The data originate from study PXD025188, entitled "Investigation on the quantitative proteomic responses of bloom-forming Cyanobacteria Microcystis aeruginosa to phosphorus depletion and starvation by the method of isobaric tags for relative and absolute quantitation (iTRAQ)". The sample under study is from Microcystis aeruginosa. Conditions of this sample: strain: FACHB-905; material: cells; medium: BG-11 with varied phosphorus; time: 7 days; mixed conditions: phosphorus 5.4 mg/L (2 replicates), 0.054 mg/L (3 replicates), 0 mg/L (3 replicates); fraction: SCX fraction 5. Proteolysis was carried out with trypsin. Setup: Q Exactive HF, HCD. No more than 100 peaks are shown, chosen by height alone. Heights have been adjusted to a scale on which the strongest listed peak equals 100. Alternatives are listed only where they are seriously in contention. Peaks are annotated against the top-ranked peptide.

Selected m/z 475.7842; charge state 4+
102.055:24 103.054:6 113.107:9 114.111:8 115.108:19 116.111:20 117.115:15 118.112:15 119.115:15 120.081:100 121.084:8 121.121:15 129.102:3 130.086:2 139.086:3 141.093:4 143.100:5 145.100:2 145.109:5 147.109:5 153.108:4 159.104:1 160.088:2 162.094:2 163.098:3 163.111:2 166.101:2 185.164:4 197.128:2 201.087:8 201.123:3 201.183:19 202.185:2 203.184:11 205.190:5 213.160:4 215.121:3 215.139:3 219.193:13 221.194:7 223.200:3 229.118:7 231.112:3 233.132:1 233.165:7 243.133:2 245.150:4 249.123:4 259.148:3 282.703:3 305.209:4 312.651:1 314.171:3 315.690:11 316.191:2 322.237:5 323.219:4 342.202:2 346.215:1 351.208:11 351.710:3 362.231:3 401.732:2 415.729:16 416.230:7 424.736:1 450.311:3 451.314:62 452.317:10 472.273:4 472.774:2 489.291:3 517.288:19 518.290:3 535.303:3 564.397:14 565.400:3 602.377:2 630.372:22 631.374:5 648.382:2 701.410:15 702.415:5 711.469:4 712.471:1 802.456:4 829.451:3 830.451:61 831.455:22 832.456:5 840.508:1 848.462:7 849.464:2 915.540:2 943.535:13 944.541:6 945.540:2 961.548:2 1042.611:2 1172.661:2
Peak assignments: 451.314 = y1, 830.451 = b5-H2O, 102.055 = imm. E, 831.455 = b5-H2O M+1, 630.372 = b3-H2O, 116.111 = tag reporter, 115.108 = tag reporter, 517.288 = b2-H2O, 118.112 = tag reporter, 121.121 = tag reporter, 119.115 = tag reporter, 701.410 = b4-H2O, 117.115 = tag reporter, 564.397 = y2, 943.535 = b6-H2O, 452.317 = y1 M+1, 113.107 = tag reporter, 201.087 = AE internal, 114.111 = tag reporter, 848.462 = b5, 229.118 = VE internal, 944.541 = b6-H2O M+1, 631.374 = b3-H2O M+1, 702.415 = b4-H2O M+1, 832.456 = b5-H2O M+2, 185.164 = IV-CO internal, 711.469 = y3, 305.209 = cleaved tag, 213.160 = IV internal, 201.123 = VE-CO internal, 518.290 = b2-H2O M+1, 535.303 = b2, 215.139 = EL-CO internal, 565.400 = y2 M+1, 314.171 = ELA internal, 282.703 = y2++, 1042.611 = b7-H2O, 849.464 = b5 M+1, 961.548 = b6, 243.133 = EL internal, 342.202 = EIV internal, 648.382 = b3, 945.540 = b6-H2O M+2, 712.471 = y3 M+1, 840.508 = y4
Ranked matches:
#1 [+304.2054]-TELAEIVEFLK[+304.2054], 0.95
#2 [+304.2054]-ETLAEIVEFLK[+304.2054], 0.05
Modifications: an iTRAQ 8-plex tag on the N-terminus and an iTRAQ 8-plex tag on K11; Elemental formula: C74[13C]14H146N18[15N]2O25; Precursor mass error: -5.3 ppm; Matched intensity: 59%; Cleavages seen: 8 of 10; From protein: ATP-dependent zinc metalloprotease FtsH (ftsH, B0JL29); Measured neutral mass: 1899.108 Da; Order not fixed by the main ion series: T1-E2, A4-E5